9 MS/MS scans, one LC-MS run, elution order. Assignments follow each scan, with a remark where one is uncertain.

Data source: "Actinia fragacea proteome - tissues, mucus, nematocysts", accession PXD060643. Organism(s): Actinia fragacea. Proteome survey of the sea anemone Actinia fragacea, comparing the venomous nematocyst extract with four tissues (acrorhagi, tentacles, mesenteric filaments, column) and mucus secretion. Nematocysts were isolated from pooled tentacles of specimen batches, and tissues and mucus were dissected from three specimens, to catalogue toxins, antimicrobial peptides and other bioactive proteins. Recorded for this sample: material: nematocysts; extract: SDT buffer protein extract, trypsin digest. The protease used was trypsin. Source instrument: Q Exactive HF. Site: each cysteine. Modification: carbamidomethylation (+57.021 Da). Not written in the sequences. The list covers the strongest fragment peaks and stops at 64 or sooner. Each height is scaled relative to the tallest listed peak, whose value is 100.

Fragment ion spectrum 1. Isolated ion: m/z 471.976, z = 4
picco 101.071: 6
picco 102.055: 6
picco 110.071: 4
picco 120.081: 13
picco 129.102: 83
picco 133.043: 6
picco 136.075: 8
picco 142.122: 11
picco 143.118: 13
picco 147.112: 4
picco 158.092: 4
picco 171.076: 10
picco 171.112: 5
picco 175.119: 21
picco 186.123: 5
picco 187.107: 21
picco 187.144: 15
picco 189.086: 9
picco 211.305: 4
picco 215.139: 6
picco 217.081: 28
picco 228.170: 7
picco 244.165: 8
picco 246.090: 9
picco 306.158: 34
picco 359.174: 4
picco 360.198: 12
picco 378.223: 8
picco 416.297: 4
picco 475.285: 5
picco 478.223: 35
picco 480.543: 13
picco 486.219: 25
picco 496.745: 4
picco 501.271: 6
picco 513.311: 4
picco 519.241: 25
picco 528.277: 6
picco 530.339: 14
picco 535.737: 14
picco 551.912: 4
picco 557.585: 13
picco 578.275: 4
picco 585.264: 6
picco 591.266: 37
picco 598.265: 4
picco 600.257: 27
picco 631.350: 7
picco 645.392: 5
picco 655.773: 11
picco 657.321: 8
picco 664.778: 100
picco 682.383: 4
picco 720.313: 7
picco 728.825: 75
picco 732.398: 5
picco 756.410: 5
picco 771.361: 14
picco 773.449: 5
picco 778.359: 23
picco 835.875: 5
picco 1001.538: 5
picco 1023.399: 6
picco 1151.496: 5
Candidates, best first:
  ITDVKEEDSNRYEMR | 99%
Explained intensity: 60%
Residues whose order the peaks leave open: S9-R11, Y12-E13
Explained peaks: 102.055 E immonium; 136.075 Y immonium; 158.092 y1-NH3; 175.119 y1; 187.144 a2; 189.086 internal-TD-CO; 215.139 b2; 217.081 internal-TD; 228.170 internal-VK; 306.158 y2; 478.223 y7++; 486.219 y11+++; 519.241 y12+++; 535.737 y8++; 557.585 y13+++; 591.266 y14+++; 598.265 y4; 600.257 y9++; 655.773 y10-H2O++; 664.778 y10++; 720.313 y11-NH3++; 728.825 y11++; 778.359 y12++; 835.875 y13++

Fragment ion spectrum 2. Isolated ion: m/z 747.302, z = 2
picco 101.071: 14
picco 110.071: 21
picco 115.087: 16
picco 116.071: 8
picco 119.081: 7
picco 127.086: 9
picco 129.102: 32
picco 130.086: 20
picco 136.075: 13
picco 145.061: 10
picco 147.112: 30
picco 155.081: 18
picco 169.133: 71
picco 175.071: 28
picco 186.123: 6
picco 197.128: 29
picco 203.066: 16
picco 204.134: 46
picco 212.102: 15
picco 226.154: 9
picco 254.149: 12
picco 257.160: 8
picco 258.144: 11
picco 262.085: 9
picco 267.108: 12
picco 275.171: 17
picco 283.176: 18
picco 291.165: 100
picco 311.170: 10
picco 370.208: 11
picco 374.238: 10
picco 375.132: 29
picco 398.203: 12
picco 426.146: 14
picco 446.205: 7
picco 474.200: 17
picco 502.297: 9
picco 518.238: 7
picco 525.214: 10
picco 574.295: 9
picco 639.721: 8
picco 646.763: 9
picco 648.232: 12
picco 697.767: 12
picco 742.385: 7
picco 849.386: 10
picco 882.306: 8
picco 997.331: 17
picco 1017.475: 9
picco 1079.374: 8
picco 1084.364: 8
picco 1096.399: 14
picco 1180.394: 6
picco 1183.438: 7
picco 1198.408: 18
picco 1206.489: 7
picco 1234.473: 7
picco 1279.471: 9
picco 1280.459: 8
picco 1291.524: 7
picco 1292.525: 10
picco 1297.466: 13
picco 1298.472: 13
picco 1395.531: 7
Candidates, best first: unknown

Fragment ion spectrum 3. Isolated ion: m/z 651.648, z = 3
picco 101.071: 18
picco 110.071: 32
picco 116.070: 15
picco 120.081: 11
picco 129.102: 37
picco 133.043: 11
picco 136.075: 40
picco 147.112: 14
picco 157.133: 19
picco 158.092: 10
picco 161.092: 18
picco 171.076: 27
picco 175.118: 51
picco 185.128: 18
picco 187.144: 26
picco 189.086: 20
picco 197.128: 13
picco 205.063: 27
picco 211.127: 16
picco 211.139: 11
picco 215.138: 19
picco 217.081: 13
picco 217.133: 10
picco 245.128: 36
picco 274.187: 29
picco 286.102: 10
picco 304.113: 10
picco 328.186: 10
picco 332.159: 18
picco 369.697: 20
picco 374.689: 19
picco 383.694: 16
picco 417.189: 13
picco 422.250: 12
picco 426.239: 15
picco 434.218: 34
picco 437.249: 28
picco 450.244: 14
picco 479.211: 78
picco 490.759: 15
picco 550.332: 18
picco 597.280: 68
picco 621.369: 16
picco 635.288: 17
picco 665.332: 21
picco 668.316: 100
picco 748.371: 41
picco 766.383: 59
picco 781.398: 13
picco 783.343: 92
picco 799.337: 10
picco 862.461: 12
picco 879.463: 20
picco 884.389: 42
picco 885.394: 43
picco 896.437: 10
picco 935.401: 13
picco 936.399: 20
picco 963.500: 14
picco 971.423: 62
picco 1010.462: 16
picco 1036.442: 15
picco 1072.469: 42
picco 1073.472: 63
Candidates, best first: no reliable match
Seems to contain ions of: LAQHSQTLTSTDAYCVR, charge 3, m/z 650.98; its peaks: 175.118 y1; 185.128 b2; 274.187 y2; 434.218 y3; 450.244 b4; 597.280 y4; 665.332 b6; 668.316 y5; 766.383 b7; 783.343 y6; 879.463 b8; 884.389 y7; 971.423 y8; 1072.469 y9

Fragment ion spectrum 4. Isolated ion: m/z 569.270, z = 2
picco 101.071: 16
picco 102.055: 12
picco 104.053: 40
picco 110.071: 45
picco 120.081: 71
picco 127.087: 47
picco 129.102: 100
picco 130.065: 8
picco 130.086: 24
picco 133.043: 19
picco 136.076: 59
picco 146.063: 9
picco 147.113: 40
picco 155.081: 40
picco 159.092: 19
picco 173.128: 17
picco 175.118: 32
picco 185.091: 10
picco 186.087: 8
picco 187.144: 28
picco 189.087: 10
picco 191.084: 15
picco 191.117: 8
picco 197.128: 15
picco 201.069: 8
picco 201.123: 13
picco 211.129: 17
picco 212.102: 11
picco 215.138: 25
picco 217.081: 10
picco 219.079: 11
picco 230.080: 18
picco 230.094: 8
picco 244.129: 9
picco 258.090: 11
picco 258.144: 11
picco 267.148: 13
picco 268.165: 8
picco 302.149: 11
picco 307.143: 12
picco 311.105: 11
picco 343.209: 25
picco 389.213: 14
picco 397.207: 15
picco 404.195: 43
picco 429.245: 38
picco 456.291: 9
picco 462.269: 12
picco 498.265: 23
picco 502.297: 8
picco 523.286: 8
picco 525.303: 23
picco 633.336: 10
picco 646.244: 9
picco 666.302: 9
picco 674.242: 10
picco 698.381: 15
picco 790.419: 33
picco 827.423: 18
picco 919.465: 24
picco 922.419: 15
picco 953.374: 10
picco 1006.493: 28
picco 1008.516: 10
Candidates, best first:
  MSEGYNLPAR | 90%
Explained intensity: 23%
Residues whose order the peaks leave open: G4-N6, P8-A9
Explained peaks: 102.055 E immonium; 104.053 M immonium; 136.076 Y immonium; 175.118 y1; 191.084 a2; 201.069 b2-H2O; 219.079 b2; 343.209 y3; 456.291 y4; 790.419 y7; 919.465 y8; 1006.493 y9

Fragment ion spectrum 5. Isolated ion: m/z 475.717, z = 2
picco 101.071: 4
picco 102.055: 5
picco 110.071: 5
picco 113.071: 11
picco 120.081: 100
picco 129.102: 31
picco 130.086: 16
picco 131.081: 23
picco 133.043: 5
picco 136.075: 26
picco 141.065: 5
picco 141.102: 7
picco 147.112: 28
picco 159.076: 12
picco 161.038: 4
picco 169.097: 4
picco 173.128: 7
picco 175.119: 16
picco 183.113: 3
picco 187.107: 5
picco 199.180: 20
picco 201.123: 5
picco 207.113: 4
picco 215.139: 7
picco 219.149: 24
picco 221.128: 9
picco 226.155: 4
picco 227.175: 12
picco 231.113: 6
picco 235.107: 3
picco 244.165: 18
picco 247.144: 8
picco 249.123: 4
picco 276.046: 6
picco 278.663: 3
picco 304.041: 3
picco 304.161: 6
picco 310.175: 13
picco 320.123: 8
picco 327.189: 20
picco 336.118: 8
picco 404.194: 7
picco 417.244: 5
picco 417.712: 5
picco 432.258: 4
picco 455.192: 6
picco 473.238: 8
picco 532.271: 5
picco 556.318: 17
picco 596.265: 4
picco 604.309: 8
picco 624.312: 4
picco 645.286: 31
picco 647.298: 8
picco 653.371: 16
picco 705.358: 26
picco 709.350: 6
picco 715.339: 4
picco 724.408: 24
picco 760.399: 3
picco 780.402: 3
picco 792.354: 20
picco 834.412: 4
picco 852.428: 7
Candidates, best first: no reliable match

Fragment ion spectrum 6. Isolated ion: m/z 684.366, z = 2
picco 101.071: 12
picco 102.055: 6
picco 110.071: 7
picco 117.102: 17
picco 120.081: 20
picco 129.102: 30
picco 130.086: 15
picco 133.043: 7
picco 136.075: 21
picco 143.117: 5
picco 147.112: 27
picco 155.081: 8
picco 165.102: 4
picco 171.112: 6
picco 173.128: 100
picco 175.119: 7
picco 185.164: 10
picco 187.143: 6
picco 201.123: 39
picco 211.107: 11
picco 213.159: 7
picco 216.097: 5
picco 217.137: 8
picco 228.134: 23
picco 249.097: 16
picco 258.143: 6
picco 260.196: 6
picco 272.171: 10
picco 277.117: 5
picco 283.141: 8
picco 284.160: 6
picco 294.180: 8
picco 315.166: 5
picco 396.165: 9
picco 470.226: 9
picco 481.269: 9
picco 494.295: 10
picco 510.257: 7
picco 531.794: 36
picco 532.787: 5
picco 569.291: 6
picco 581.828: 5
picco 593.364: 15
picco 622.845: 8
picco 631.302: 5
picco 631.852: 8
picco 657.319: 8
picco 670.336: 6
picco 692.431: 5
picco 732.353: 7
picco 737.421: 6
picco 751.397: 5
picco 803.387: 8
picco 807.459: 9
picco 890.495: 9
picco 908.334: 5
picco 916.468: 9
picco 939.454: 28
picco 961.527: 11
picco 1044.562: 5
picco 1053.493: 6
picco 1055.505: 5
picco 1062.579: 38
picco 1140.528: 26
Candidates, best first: none found
Seems to contain ions of: VQSNPANFSEFK, charge 2, m/z 684.33; its peaks: 147.112 y1; 228.134 b2; 294.180 y2; 315.166 b3; 510.257 y4; 939.454 y8; 1053.493 y9; 1140.528 y10

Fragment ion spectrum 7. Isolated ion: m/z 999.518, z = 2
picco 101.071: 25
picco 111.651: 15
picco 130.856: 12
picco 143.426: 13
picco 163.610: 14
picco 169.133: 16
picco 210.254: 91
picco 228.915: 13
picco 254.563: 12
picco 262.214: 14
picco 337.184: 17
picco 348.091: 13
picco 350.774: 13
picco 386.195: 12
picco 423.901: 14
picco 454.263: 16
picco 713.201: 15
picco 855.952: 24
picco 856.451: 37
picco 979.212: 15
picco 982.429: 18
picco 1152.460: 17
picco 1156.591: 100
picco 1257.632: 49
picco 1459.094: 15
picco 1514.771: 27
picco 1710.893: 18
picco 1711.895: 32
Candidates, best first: no reliable match

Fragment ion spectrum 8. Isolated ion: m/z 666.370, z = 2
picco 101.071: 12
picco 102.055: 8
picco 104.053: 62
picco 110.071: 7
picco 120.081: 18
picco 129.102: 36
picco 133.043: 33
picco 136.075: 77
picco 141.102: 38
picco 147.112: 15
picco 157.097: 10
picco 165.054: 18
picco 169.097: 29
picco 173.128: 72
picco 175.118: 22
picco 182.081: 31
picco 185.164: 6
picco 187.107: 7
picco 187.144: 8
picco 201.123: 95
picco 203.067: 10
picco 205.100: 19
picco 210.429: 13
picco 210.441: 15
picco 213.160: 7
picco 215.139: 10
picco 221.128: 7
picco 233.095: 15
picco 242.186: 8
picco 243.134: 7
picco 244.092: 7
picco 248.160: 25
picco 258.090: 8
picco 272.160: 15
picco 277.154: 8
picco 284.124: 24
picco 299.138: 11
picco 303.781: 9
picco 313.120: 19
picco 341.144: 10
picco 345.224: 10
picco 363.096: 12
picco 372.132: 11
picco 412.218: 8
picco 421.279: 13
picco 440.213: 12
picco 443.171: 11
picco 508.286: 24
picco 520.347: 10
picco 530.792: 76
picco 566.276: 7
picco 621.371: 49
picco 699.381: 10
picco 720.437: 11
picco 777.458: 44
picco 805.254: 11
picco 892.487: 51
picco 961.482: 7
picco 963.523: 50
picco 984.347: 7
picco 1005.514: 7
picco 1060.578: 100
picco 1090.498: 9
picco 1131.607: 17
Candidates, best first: not identified

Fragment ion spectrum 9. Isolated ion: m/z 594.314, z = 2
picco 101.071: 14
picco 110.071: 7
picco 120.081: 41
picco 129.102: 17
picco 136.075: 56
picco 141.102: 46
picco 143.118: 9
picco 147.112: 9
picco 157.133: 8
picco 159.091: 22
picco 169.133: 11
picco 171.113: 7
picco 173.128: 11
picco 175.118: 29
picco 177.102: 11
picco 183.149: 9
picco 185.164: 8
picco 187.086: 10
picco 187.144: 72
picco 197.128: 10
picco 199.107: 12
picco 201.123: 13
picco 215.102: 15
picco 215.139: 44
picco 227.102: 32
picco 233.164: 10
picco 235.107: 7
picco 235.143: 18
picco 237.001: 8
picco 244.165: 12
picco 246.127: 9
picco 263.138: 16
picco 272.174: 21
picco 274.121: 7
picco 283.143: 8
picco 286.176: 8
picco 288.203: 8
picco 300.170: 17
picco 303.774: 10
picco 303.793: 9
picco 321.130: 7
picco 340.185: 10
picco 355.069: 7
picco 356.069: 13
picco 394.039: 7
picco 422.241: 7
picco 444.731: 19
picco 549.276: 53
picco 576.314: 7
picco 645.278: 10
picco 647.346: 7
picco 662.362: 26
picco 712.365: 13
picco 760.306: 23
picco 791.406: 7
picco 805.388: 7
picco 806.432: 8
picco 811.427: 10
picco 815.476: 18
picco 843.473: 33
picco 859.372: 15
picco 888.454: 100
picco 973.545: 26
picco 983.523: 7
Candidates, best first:
  IWPELPGYGR | 90%
Explained intensity: 32%
Residues whose order the peaks leave open: I1-W2, P6-G9
Explained peaks: 136.075 Y immonium; 159.091 W immonium; 175.118 y1; 272.174 a2; 300.170 b2; 340.185 internal-PEL; 444.731 y8++; 549.276 y5; 662.362 y6; 791.406 y7; 888.454 y8